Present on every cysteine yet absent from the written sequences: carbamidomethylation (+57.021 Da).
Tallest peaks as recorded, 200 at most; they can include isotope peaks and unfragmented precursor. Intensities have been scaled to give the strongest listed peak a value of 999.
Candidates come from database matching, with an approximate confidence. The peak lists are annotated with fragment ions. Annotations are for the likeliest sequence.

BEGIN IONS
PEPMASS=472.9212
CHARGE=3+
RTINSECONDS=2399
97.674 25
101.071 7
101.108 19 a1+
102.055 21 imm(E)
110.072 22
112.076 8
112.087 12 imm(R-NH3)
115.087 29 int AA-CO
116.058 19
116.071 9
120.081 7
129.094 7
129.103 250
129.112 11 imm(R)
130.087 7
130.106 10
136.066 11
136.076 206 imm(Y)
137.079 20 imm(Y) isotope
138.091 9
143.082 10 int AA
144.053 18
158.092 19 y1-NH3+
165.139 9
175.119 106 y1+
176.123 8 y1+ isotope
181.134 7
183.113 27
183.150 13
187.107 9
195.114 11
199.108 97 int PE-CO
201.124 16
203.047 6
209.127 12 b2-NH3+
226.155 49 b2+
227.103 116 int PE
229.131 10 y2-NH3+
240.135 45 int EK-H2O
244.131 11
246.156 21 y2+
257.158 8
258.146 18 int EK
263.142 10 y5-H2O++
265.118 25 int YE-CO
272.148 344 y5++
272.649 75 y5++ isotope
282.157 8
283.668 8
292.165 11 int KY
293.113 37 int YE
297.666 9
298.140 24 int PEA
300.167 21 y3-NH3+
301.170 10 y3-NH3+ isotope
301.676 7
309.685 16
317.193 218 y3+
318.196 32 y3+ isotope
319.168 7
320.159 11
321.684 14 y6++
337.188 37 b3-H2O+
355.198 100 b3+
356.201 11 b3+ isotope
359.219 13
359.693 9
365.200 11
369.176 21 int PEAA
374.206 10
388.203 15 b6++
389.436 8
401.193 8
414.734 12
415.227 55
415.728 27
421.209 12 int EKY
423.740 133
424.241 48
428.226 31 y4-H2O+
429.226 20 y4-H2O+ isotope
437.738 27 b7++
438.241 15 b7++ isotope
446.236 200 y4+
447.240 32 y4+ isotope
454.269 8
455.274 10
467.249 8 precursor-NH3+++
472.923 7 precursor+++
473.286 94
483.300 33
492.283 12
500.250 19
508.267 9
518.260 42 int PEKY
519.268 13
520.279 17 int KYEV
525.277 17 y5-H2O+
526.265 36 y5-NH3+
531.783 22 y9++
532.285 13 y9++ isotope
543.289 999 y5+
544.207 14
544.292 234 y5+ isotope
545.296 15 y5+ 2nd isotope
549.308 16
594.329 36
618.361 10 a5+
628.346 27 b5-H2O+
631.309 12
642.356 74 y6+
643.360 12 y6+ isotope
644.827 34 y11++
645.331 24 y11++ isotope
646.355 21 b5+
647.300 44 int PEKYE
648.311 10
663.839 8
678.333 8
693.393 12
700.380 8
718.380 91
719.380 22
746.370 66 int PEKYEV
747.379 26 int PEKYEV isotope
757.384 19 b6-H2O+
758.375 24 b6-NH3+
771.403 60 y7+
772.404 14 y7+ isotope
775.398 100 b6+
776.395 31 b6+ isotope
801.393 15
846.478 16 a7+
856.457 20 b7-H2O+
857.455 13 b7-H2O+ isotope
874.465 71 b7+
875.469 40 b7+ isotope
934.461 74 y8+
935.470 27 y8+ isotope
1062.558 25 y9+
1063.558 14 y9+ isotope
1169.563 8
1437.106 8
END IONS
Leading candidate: KPEKYEVPEAAR (very strong, 99%)
Modified residues: none
Elemental formula: C63H101N17O20
Calculated mass: 1415.7409 Da
Share of listed intensity explained: 76%
Bond coverage: 11 of 11
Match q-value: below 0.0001
Observed mass: 1415.742 Da
Order taken from the database: none

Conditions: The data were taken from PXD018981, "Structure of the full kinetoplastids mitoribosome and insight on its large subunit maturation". The study's record names Leishmania tarentolae and Trypanosoma cruzi cruzi. Cryo-EM study of mitoribosomes purified from the kinetoplastid parasites Leishmania tarentolae and Trypanosoma cruzi. Proteomics of the purified mitoribosome samples identifies their protein composition. The two species are analysed separately, without a treatment comparison. Digestion: trypsin. Measured on Q Exactive (HCD).